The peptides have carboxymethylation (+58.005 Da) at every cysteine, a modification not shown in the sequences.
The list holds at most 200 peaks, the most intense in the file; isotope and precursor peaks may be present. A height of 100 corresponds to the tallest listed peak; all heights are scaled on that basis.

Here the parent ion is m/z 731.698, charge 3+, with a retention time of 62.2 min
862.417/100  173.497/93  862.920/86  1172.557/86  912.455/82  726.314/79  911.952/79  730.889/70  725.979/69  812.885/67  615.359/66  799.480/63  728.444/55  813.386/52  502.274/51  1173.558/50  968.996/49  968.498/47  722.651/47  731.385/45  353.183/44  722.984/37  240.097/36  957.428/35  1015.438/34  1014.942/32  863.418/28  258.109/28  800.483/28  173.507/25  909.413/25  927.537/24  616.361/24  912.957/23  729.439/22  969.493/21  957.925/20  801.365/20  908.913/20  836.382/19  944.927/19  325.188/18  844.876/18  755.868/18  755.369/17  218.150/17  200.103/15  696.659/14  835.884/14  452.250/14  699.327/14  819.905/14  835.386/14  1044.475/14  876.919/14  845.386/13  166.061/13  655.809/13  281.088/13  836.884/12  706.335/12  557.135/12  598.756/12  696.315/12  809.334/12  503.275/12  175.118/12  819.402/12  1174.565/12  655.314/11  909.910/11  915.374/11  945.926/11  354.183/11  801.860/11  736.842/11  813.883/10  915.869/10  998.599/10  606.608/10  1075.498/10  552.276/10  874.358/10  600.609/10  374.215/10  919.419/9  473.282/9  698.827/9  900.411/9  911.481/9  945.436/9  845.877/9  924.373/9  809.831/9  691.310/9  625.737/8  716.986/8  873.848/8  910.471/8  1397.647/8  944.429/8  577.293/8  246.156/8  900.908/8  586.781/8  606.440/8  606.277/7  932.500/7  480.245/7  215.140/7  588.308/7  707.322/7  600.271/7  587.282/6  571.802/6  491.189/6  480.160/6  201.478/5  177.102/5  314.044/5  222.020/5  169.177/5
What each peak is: 175.118 y1 +R; 246.156 y2 +A; 473.282 y4 +QV; 588.308 y5 +D; 919.419 y8 +SED; 1075.498 y10 +GV; 1172.557 y11 +P; 586.781 y11^2; 655.314 y12^2 +H; 698.827 y13^2 +S; 755.369 y14^2 +L; 812.885 y15^2 +D; 862.417 y16^2 +V; 911.952 y17^2 +V; 968.498 y18^2 +I; 258.109 b2 +EQ; 240.097 b2-H2O; 353.183 b3-H2O; 452.250 b4-H2O; 354.183 b3-H2O isotope; 587.282 y11^2 isotope; 699.327 y13^2 isotope; 755.868 y14^2 isotope; 813.386 y15^2 isotope; 813.883 y15^2 2nd isotope; 862.920 y16^2 isotope; 863.418 y16^2 2nd isotope; 912.455 y17^2 isotope; 912.957 y17^2 2nd isotope; 968.996 y18^2 isotope; 969.493 y18^2 2nd isotope; 1173.558 y11 isotope; 1174.565 y11 2nd isotope
Best candidate: EQIVVDLSHPGVSEDDQVAR (confident, 99%)
Modified residues: none
Elemental formula: C92H149N27O35
Bonds covered: 14 of 19
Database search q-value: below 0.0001
Measured neutral mass: 2192.072 Da

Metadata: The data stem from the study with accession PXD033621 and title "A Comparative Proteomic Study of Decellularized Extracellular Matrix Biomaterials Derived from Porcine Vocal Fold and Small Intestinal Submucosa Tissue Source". In terms of species, the sample is from Sus scrofa. Sample conditions: material: vocal fold; treatment: native (not decellularized). The sample was digested using trypsin. Instrument used: Orbitrap Fusion.